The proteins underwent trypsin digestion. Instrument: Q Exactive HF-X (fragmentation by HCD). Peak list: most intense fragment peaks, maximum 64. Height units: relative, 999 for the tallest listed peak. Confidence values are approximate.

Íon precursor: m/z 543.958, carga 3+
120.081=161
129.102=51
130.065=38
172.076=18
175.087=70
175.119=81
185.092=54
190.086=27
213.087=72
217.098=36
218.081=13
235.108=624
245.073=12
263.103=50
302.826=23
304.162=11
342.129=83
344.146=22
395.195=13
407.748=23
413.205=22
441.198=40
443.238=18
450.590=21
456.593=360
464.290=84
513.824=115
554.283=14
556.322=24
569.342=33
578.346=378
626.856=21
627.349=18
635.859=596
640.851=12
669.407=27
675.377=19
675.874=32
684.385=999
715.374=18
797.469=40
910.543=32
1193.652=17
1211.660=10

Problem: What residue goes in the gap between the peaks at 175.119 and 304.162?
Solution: The separation is 129.043, consistent with glutamate (E) at residue mass 129.043.

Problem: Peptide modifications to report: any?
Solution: No, nothing to report.

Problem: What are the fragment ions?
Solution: y11++ at 684.385, a2 at 235.108, y10++ at 635.859, y9++ at 578.346, y11+++ at 456.593, imm(F) at 120.081, y8++ at 513.824, y7++ at 464.290, internal PDE at 342.129, y1 at 175.119, internal PD at 213.087, internal PD-CO at 185.092, b2 at 263.103, y6-NH3 at 797.469, internal PDEV at 441.198, y9-H2O++ at 569.342, y11-NH3++ at 675.874, y7-NH3 at 910.543, y5-NH3 at 669.407, y4-NH3 at 556.322, y6++ at 407.748, internal DEV at 344.146, y10-H2O++ at 626.856, y11-H2O++ at 675.377, y3-NH3 at 443.238, y10-NH3++ at 627.349, internal PDEVL at 554.283, y2 at 304.162

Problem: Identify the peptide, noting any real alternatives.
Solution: DFPDEVLQLIRER, probability 99%